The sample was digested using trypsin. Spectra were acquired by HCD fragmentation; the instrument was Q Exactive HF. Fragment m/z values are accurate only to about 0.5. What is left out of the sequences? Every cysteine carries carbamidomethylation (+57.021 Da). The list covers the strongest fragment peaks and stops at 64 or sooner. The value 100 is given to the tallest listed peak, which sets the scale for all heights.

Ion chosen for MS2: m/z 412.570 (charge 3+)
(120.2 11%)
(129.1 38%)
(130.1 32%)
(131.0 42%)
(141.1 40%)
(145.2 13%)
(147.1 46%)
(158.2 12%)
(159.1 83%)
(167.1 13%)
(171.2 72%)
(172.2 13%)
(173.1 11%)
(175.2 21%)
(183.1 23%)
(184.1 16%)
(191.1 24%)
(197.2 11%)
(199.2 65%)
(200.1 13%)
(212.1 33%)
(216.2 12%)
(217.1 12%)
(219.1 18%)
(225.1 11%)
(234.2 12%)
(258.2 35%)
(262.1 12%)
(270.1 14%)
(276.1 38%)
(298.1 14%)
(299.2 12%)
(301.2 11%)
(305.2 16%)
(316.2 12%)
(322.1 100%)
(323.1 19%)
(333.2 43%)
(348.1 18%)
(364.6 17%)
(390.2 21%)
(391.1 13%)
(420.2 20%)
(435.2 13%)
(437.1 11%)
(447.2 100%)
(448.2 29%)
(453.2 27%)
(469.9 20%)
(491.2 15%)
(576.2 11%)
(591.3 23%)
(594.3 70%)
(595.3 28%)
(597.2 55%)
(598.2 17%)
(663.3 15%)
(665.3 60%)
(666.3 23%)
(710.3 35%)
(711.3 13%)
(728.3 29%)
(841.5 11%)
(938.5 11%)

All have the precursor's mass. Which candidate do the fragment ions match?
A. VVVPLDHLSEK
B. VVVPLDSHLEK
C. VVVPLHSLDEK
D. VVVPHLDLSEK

The answer is VVVPLHSLDEK, option C. Count of matched b and y ions: 10 for A, 10 for B, 12 for C and 10 for D.

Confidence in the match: secure
Explained peaks: 147.1 [y1], 276.1 [y2], 591.3 [y5], 728.3 [y6], 364.6 [y6^2+], 841.5 [y7], 938.5 [y8], 469.9 [y8^2+], 199.2 [b2], 129.1 [y1-H2O], 171.2 [a2]